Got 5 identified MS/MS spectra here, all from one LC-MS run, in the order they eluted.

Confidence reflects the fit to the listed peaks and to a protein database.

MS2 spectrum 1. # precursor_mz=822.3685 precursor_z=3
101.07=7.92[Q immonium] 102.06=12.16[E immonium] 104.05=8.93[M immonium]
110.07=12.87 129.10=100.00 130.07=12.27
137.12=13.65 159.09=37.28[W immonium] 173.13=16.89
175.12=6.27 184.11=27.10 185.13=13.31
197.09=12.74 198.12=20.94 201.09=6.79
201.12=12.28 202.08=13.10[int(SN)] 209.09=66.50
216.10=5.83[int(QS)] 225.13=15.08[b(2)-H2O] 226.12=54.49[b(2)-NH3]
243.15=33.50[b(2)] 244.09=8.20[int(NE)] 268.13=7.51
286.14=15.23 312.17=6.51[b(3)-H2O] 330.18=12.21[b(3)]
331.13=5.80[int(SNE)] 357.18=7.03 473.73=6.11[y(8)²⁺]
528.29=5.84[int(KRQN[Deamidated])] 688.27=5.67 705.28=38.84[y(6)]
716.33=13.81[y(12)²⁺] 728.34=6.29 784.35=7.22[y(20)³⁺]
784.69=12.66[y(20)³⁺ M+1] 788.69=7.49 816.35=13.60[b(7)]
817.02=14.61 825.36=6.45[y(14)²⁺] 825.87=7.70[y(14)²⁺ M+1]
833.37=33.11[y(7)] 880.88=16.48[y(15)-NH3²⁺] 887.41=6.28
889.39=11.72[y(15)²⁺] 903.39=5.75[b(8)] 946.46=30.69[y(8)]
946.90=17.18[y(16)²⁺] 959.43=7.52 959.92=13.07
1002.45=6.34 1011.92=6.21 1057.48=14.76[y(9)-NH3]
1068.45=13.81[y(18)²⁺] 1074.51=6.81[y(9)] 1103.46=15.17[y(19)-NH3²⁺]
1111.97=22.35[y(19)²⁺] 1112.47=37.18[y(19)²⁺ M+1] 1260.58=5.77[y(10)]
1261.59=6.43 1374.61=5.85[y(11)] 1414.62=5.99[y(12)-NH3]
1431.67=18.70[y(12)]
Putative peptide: NKSNEDQSMGNWQIKRQN[Deamidated]GDD
Chance of being right: 0.85
Close rivals: NKSNEDQSMGNWQIKRQ[Deamidated]NGDD, probability 0.10
Positional isomers that this scan does not fully resolve.

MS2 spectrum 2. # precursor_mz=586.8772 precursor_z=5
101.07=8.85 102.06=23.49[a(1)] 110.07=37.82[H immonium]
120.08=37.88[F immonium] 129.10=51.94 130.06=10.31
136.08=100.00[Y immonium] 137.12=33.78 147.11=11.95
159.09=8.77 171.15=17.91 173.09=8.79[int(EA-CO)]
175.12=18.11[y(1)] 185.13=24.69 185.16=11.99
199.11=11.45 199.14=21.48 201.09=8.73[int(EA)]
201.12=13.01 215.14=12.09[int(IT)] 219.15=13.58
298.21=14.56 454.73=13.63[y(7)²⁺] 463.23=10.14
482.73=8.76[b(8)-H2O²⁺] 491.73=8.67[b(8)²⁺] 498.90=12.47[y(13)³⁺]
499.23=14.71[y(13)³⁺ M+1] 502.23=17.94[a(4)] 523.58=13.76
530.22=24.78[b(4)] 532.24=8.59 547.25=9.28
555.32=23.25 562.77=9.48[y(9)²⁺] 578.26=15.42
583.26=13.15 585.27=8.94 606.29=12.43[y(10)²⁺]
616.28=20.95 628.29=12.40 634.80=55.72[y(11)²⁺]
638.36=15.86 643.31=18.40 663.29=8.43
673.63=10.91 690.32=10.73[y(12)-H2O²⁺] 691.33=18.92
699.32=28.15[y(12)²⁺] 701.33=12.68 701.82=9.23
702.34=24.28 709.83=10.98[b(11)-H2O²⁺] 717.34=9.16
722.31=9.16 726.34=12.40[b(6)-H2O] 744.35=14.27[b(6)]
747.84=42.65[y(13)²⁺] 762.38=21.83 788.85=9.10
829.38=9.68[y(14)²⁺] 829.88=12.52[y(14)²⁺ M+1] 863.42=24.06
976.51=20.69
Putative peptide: EREDITHTYKYPEGSSEEREAFTR
Chance of being right: 0.99

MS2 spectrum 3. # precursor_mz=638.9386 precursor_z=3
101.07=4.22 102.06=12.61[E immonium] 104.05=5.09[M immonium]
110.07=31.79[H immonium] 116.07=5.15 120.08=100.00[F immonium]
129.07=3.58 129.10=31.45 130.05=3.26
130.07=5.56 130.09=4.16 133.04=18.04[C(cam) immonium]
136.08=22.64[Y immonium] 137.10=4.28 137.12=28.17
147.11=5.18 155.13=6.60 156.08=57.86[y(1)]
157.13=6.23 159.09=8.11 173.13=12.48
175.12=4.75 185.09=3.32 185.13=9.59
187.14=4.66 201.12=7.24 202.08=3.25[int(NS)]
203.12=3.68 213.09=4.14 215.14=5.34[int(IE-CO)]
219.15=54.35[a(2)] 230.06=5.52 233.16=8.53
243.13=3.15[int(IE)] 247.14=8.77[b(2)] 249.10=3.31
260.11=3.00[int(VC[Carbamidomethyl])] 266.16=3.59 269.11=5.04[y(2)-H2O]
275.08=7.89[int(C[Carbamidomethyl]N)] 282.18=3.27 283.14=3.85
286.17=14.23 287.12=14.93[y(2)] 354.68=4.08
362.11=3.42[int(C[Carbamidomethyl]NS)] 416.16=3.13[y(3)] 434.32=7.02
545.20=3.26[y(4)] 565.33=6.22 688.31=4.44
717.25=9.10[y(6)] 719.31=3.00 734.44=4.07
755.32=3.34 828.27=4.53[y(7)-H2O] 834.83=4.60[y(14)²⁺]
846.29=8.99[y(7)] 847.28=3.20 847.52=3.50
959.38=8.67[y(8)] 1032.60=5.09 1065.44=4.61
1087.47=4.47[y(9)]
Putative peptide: FVC[Carbamidomethyl]NSGYKIEGDEEMH
Chance of being right: 0.99

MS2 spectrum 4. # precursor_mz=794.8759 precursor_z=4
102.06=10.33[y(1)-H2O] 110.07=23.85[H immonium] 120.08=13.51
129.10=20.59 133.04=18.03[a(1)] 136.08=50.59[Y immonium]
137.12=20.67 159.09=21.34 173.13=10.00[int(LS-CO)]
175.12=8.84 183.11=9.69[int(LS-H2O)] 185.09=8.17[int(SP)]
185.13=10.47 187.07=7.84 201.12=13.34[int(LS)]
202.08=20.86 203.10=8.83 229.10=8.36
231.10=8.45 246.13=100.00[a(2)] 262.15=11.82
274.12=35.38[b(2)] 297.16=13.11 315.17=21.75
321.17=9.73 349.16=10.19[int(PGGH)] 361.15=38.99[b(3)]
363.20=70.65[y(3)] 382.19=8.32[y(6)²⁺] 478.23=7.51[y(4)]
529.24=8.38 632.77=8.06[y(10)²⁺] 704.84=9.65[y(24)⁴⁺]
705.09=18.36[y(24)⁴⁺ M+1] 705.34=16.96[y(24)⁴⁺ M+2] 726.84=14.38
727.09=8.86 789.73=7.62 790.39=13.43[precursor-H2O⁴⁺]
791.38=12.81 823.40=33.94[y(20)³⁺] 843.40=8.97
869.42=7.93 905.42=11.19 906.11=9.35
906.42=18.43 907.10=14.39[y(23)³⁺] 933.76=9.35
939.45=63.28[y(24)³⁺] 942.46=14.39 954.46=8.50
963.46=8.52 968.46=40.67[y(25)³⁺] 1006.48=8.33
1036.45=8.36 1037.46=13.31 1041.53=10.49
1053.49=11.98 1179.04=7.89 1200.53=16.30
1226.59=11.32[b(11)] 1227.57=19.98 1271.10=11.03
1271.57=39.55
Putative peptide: C[Carbamidomethyl]LSPGGHPTYRPAYLLENEEEERN[Deamidated]SRT
Chance of being right: 0.90

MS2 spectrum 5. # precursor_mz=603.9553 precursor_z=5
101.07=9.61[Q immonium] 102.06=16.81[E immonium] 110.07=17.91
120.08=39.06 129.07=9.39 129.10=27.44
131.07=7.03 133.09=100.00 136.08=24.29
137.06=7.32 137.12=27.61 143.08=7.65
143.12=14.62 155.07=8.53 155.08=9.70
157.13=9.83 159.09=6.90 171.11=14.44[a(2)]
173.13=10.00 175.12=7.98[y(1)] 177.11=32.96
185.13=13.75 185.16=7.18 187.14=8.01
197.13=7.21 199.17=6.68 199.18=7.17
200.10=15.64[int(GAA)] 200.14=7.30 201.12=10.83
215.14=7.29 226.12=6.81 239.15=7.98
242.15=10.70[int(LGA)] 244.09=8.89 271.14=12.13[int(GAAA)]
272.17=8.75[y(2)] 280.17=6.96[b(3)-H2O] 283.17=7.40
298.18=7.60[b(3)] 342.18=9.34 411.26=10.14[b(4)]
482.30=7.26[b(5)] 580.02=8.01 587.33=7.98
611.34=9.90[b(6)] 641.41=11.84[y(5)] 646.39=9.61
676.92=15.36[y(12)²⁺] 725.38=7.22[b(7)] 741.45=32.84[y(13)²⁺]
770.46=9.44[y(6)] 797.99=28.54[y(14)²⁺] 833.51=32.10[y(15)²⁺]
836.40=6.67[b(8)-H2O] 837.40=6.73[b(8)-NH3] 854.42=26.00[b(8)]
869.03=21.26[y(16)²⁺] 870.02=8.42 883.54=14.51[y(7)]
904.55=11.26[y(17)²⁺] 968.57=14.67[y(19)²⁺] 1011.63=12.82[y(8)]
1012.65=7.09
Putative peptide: PTVIAENELLGAAAAIEAAAKKLEQLKPR
Chance of being right: 0.99

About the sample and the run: The sample derives from Homo sapiens. Recorded for this sample: material: breast tumour tissue (FFPE) spiked with super-SILAC mix. For these spectra the fragmentation method was HCD.